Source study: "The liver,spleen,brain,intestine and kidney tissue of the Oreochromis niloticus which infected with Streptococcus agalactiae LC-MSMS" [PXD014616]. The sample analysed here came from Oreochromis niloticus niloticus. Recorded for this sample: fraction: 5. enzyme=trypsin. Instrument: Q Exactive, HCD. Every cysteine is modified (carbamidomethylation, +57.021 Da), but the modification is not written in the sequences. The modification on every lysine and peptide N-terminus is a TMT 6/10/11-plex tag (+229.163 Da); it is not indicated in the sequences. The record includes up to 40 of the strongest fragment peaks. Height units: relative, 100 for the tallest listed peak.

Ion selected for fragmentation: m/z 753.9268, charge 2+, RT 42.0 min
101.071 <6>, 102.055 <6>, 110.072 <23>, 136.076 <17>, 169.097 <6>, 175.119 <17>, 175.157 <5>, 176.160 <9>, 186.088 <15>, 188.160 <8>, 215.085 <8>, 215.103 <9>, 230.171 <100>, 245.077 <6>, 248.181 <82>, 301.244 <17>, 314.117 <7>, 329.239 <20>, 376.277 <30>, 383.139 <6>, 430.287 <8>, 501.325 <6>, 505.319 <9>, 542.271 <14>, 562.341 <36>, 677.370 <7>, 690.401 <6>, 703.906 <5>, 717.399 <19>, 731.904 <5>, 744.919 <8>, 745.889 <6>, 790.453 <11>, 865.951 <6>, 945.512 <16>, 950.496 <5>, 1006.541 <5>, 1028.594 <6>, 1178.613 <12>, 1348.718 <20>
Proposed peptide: VTATDIN[Deamidated]GEK, probability 99%
Elemental formula: C59[13C]8H113N13[15N]2O23
Theoretical neutral mass: 1505.8343 Da
Share of listed intensity explained: 50%
From protein: Dehydrogenase/reductase SDR family member 6 (BDH2, I3KB31)
Protein's organism: Oreochromis niloticus
Stretches of unproven order: T4-D5
Fragment matches:
cleaved tag: 230.171
y3: 562.341
y1: 376.277
b1: 329.239
b5: 717.399
a1: 301.244
b7: 945.512
y9: 1178.613
y5: 790.453
y2: 505.319
b2: 430.287
prec-18(2+): 744.919
y4: 677.370
b3: 501.325
immonium E: 102.055